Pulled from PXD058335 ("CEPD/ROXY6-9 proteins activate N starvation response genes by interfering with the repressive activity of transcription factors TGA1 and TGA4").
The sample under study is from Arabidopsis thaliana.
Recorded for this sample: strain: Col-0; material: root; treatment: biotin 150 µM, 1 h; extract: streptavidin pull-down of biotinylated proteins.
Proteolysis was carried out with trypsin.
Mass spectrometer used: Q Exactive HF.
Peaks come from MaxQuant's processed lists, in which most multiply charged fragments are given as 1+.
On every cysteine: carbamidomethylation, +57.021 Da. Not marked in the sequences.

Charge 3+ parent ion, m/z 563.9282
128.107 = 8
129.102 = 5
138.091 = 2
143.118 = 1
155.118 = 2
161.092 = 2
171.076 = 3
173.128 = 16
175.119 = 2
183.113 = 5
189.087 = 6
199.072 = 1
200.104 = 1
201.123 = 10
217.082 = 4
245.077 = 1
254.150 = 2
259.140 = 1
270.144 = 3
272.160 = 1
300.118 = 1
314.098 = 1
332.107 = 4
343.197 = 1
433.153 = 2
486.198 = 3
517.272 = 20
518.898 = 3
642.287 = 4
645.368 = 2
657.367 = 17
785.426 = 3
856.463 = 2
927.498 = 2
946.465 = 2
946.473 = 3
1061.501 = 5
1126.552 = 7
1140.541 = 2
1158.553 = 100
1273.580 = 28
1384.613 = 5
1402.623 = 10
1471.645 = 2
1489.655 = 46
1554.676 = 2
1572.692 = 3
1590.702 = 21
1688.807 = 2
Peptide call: VTSEDPDD(-h2o)GFKPTSGR
Estimated probability: 75%
Runners-up: VTSEDPD(-h2o)DGFKPTSGR, 10%
Observed mass: 1688.763 Da
Assigned peaks for the leading candidate: {"y11": 1158.553, "y14": 1489.655, "y12": 1273.580, "y15": 1590.702, "y5": 517.272, "a2": 173.128, "y13": 1402.623, "b2": 201.123, "internal TS": 189.087, "y10": 1061.501, "b2-H2O": 183.113, "y13-H2O": 1384.613, "internal PDD(-h2o)GFK": 642.287, "internal SED": 332.107, "internal SE": 217.082, "y9": 946.473, "b3-H2O": 270.144, "y15-H2O": 1572.692, "internal TS-H2O": 171.076, "y11-H2O": 1140.541, "y6": 645.368, "y14-H2O": 1471.645, "internal TSED": 433.153, "internal TS-CO": 161.092, "y1": 175.119, "internal SE-H2O": 199.072, "internal ED": 245.077, "internal SED-H2O": 314.098, "y5++": 259.140}